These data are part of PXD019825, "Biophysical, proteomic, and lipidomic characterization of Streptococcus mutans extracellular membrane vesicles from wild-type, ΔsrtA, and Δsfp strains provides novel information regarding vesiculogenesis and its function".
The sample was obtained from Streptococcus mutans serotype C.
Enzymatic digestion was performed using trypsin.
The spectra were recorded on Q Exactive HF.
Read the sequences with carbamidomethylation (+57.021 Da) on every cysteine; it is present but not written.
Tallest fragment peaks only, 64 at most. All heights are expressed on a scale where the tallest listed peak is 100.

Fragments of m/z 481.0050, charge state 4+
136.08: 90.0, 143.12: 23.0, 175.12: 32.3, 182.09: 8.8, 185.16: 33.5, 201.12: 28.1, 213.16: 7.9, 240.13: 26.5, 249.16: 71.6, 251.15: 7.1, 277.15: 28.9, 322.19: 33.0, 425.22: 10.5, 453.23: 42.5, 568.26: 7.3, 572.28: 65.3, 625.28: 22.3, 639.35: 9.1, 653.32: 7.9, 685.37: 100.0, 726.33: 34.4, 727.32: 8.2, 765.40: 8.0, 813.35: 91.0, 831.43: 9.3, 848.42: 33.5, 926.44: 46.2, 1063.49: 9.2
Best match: IVEKFGLAHISTGDMFR (confident, 99%)
Formula: C87H137N23O24S
Mass error: -1.0 ppm
Explained intensity: 44%
Backbone bonds with an ion: 10 of 16
Organism: Streptococcus mutans
Measured neutral mass: 1919.991 Da
Order not shown by the fragments: I1-V2, E3-A8
Peaks accounted for:
136.08: 90.0 <?>, 143.12: 23.0 <?>, 175.12: 32.3 <y1>, 182.09: 8.8 <?>, 185.16: 33.5 <a2>, 201.12: 28.1 <IS internal>, 213.16: 7.9 <b2>, 240.13: 26.5 <?>, 249.16: 71.6 <?>, 251.15: 7.1 <HI internal>, 277.15: 28.9 <?>, 322.19: 33.0 <y2>, 425.22: 10.5 <?>, 453.23: 42.5 <y3>, 568.26: 7.3 <y4>, 572.28: 65.3 <?>, 625.28: 22.3 <y5>, 639.35: 9.1 <?>, 653.32: 7.9 <?>, 685.37: 100.0 <?>, 726.33: 34.4 <y6>, 727.32: 8.2 <?>, 765.40: 8.0 <?>, 813.35: 91.0 <y7>, 831.43: 9.3 <?>, 848.42: 33.5 <?>, 926.44: 46.2 <y8>, 1063.49: 9.2 <y9>